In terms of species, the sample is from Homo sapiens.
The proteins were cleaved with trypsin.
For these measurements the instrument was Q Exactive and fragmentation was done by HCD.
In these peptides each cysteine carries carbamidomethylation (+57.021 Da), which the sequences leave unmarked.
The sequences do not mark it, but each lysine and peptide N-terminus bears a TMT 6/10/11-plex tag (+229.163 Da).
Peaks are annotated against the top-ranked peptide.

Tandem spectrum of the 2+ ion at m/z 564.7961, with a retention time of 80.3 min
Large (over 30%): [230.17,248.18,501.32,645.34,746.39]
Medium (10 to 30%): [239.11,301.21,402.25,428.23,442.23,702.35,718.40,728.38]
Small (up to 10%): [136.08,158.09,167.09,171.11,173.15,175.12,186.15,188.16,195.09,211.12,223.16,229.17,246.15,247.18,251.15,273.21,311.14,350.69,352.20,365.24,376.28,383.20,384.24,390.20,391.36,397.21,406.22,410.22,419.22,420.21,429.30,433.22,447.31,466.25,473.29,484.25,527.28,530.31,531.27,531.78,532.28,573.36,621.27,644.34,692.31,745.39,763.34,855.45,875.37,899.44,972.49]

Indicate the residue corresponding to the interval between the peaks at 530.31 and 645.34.
The gap amounts to 115.03; the matching residue is aspartate (D) at residue mass 115.03.

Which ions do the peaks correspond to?
b5 645.34, b6 746.39, intact tag 230.17, b6-H2O 728.38, b1 301.21, b7++ 442.23, a6 718.40, internal-TH 239.11, b2 402.25, b4 530.31, b3 473.29, a1 273.21, internal-HL 251.15, internal-HL-CO 223.16, b7-H2O++ 433.22, b2-H2O 384.24, internal-TH-CO 211.12, internal-LG 171.11, internal-THL 352.20, y3 246.15, y4 383.20, y5 484.25, b9++ 527.28

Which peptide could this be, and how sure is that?
ATAGDTHLGG
How sure: 0.99